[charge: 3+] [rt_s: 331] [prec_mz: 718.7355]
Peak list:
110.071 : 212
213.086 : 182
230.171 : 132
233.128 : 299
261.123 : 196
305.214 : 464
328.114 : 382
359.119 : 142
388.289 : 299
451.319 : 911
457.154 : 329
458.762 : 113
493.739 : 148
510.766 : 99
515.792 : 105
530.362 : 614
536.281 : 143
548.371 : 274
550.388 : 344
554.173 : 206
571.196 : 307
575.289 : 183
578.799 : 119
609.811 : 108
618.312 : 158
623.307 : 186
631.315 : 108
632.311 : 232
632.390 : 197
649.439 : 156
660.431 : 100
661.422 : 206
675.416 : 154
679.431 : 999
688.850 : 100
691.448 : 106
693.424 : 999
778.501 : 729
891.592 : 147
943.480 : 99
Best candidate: K(tmtpro)PYPDDENLVEVK(tmtpro) - confident
Mods: a TMTpro tag on K1 and a TMTpro tag on K13; Chemical formula: C85[13C]14H158N18[15N]4O30; Monoisotopic mass: 2153.1865 Da; Precursor mass error: -0.9 ppm; Explained intensity: 73%; Cleavages seen: 9 of 12
Assigned peaks:
| m/z | ion |
|---|---|
| 213.09 | internal PD |
| 233.13 | internal PY-CO |
| 261.12 | internal PY |
| 305.21 | tag ion |
| 328.11 | internal PDD |
| 359.12 | internal DEN |
| 451.32 | y1 |
| 457.15 | internal PDDE |
| 510.77 | b6^2+ |
| 530.36 | b2 |
| 550.39 | y2 |
| 571.20 | internal PDDEN |
| 575.29 | b7^2+ |
| 623.31 | b8-H2O^2+ |
| 632.31 | b8^2+ |
| 661.42 | y3-H2O |
| 675.42 | b3-H2O |
| 679.43 | y3 |
| 688.85 | b9^2+ |
| 693.42 | b3 |
| 778.50 | y4 |

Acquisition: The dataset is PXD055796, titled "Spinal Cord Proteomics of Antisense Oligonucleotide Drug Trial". Material from Homo sapiens was analysed. The sample: run type: fraction series; material: spinal cord tissue; extract: high-pH reversed-phase peptide fraction; fraction: 55. Proteolytic enzyme: trypsin. Peptides were fragmented with HCD and the spectra were recorded on Orbitrap Astral.